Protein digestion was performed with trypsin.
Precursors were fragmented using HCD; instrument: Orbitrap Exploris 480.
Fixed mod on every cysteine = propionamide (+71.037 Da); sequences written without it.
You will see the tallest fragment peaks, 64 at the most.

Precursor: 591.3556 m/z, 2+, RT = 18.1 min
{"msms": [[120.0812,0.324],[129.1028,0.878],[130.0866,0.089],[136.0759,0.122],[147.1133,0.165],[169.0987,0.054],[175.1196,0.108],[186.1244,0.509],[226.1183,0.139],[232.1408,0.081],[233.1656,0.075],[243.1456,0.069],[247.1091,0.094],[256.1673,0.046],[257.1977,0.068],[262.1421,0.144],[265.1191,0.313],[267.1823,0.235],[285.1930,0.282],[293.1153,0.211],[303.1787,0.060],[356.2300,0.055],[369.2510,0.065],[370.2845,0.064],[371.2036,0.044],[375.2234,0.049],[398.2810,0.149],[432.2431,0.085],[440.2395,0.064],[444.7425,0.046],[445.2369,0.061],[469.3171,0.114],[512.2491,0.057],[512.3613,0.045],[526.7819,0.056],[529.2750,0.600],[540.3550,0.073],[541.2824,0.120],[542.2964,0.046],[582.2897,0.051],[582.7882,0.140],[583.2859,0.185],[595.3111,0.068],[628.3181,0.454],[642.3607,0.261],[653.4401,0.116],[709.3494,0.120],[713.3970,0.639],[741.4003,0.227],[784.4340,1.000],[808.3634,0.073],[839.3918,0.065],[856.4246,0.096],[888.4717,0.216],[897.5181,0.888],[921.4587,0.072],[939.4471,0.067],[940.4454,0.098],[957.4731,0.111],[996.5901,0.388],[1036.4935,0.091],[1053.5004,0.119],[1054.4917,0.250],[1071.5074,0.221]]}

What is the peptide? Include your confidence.
1. GKVLAALPAEGR 99%

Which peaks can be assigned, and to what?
{"175.1196": "y1", "232.1408": "y2", "529.2750": "y5", "642.3607": "y6", "713.3970": "y7", "784.4340": "y8", "897.5181": "y9", "996.5901": "y10", "186.1244": "b2", "285.1930": "b3", "398.2810": "b4", "469.3171": "b5", "540.3550": "b6", "653.4401": "b7", "512.2491": "y5-NH3", "169.0987": "b2-NH3", "267.1823": "b3-H2O", "257.1977": "a3", "370.2845": "a4", "512.3613": "a6", "256.1673": "internal LAA", "369.2510": "internal LAAL"}

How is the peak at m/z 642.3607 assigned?
m/z 642.3607 is identified as y6, representing the last 6 residues (LPAEGR), charge 1+.

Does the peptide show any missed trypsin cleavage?
1, after K2.